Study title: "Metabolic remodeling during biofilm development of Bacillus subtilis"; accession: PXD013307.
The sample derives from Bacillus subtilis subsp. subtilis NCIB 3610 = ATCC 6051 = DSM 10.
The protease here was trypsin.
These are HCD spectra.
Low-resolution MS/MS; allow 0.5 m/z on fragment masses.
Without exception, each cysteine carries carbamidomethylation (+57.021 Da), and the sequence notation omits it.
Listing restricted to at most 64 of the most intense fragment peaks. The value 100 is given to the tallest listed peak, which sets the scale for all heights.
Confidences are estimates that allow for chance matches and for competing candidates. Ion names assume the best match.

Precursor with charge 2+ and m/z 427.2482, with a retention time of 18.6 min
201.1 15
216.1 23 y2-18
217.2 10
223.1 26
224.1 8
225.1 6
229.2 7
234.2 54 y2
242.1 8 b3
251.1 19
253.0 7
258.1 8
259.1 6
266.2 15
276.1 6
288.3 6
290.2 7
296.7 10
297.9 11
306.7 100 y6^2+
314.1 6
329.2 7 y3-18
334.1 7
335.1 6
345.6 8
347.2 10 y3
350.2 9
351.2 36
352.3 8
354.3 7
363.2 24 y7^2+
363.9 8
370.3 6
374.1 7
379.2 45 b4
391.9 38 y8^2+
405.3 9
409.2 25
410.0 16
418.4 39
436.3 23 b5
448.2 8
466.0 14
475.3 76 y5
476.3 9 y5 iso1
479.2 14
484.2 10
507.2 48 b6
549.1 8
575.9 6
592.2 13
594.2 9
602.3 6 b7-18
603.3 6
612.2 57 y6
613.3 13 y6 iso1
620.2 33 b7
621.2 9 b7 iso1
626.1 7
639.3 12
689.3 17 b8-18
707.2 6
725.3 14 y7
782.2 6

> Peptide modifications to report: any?
Modifications to report: none.

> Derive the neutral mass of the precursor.
852.482 Da, which is the difference m/z − 1.00728 multiplied by 2.

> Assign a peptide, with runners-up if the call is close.
AGLHGAISK
Probability correct: 0.99

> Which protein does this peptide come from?
Transcriptional regulatory protein ComA (comA, P14204), residues 98 to 106.